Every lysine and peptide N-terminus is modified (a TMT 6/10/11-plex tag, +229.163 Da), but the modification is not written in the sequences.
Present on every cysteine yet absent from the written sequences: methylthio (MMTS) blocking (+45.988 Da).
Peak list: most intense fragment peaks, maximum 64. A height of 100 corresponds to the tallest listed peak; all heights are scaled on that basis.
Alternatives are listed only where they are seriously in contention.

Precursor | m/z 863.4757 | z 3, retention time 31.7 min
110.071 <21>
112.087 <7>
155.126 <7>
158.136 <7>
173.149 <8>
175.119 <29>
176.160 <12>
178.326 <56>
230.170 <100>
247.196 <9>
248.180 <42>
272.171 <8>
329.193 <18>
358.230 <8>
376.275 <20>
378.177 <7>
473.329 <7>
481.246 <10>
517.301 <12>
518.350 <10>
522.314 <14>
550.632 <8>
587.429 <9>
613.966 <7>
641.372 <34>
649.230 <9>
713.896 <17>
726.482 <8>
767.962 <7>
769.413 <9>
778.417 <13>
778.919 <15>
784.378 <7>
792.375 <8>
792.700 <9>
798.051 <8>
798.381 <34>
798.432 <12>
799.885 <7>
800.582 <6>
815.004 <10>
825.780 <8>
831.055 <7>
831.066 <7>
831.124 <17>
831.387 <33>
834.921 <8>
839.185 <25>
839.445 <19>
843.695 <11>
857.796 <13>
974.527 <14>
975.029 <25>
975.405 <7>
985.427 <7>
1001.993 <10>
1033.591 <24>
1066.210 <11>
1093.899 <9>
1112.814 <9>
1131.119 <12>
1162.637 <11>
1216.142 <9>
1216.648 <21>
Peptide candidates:
  KTTEDEPSEKDALQPGR [very likely, 90%]
Modifications: only the fixed ones | Bond coverage: 6 of 16 | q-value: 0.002 | Source protein: Fructose-1,6-bisphosphatase isozyme 2 (Fbp2, P70695) | Protein positions: 142-158 | Observed mass: 2587.405 Da
Assignments: 175.12 (y1 +R); 329.19 (y3 +PG); 641.37 (y6 +ALQ); 713.90 (y11++); 778.42 (y12++ +E); 587.43 (b1 +K); 1033.59 (b5); 517.30 (b5++); 1162.64 (b6 +E); 974.53 (b11++); 769.41 (y12-H2O++); 857.80 (precursor-NH3+++); 112.09 (imm R-NH3); 230.17 (cleaved tag); 778.92 (y12++ isotope); 975.03 (b11++ isotope)

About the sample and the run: The biological source of the sample is Mus musculus. Digestion protease: trypsin. Note that the instrument was Orbitrap Fusion Lumos.